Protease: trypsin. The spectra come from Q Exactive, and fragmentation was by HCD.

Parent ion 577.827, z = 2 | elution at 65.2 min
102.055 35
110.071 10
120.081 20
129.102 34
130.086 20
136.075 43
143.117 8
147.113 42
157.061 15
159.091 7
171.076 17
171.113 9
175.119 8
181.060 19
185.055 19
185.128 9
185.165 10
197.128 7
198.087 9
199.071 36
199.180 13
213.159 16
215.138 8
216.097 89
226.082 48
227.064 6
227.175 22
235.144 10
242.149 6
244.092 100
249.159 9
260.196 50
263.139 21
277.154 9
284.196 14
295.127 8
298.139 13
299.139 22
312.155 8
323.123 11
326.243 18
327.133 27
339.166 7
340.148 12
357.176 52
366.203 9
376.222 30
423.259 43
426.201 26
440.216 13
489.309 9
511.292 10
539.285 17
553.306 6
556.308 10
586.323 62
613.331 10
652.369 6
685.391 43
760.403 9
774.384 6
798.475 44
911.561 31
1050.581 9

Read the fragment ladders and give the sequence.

Given a precursor m/z of 577.827 and a charge of 2+, the neutral mass equals 1153.639 Da.

Stepping through the y ions from the C-terminus, beginning from water plus a proton (19.018):
y1 147.113: +128.095 = K
y2 260.196: +113.083 = L/I
y3 423.259: +163.063 = Y
y4 586.323: +163.064 = Y
y5 685.391: +99.068 = V
y6 798.475: +113.084 = L/I
y7 911.561: +113.086 = L/I
Mass difference, last y ion to MH+: 243.09 = a gap that fits D + Q, or E + N, or G + W (order open)

Series: b; read from: N-terminus; start: a proton (1.007):
b2 244.092: +243.085 = a gap that fits D + Q, or E + N, or G + W (order open)
b3 357.176: +113.084 = L/I

What the steps support is (243.085 Da)LLVYYLK; they leave the rest open. Any L could be I.

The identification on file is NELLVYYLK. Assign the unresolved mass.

243.085 Da is NE, whose residues add up to 243.086.
The whole peptide comes to 1153.638 Da, against 1153.639 measured.

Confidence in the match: 99%
Marked peaks:
* 102.055 = immonium E
* 129.102 = y1-H2O
* 130.086 = y1-NH3
* 136.075 = immonium Y
* 147.113 = y1
* 185.165 = internal LV-CO
* 199.180 = internal LL-CO
* 213.159 = internal LV
* 216.097 = a2
* 226.082 = b2-H2O
* 227.064 = b2-NH3
* 227.175 = internal LL
* 235.144 = internal VY-CO
* 244.092 = b2
* 249.159 = internal YL-CO
* 260.196 = y2
* 263.139 = internal VY
* 277.154 = internal YL
* 299.139 = internal YY-CO
* 326.243 = internal LLV
* 327.133 = internal YY
* 339.166 = b3-H2O
* 340.148 = b3-NH3
* 357.176 = b3
* 376.222 = internal LVY
* 423.259 = y3
* 426.201 = internal VYY
* 440.216 = internal YYL
* 489.309 = internal LLVY
* 539.285 = internal LVYY
* 586.323 = y4
* 685.391 = y5
* 798.475 = y6
* 911.561 = y7